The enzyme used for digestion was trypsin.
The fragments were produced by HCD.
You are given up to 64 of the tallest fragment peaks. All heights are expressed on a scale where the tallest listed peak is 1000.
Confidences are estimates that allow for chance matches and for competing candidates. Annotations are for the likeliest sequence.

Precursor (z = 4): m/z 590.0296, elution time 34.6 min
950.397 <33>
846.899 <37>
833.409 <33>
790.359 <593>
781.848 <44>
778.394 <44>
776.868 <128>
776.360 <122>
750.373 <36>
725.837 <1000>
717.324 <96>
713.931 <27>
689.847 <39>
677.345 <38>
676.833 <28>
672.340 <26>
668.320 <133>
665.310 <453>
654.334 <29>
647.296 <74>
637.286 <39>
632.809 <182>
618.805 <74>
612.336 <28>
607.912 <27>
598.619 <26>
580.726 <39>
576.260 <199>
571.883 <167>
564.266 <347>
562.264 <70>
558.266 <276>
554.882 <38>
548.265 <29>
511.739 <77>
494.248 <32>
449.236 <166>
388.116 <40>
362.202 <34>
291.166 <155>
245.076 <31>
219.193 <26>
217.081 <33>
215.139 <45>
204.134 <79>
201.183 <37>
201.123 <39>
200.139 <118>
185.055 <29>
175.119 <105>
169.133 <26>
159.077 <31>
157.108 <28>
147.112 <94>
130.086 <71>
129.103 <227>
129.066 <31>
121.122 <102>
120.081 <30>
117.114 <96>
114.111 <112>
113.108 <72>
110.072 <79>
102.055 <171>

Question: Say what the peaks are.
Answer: y(1) (147.11), y(2) (204.13), y(3) (291.17), y(4) (362.20), y(5) (449.24), y(6) (564.27), y(7) (665.31), y(8) (778.39), b(4) (494.25), b(8)++ (511.74), b(9)++ (576.26), b(10)++ (632.81), b(11)++ (668.32), b(12)++ (725.84), b(13)++ (790.36), b(14)++ (846.90), b(15)+++ (598.62), y(1)-H2O (129.10), y(1)-NH3 (130.09), y(7)-H2O (647.30), b(12)-NH3++ (717.32), b(13)-NH3++ (781.85), int(SA) (159.08), int(IT) (215.14), int(TN(deam)) (217.08), int(DE) (245.08), E immonium (102.06), H immonium (110.07)

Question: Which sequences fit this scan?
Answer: RHAEQERDELADEITN(deam)SASGK
Confidence in the match: 0.99

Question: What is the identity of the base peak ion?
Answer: m/z 725.837 is assigned as b(12)++, that is, the first 12 residues (RHAEQERDELAD), charge 2+.

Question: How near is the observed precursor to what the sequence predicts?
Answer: Error in ppm: +0.1 (calculated m/z 590.0296).

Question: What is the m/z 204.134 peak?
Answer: m/z 204.134 represents y(2), namely the last 2 residues (GK), charge 1+.

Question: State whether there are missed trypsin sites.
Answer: The missed-cleavage count is 2, with no cut after R1 and R7.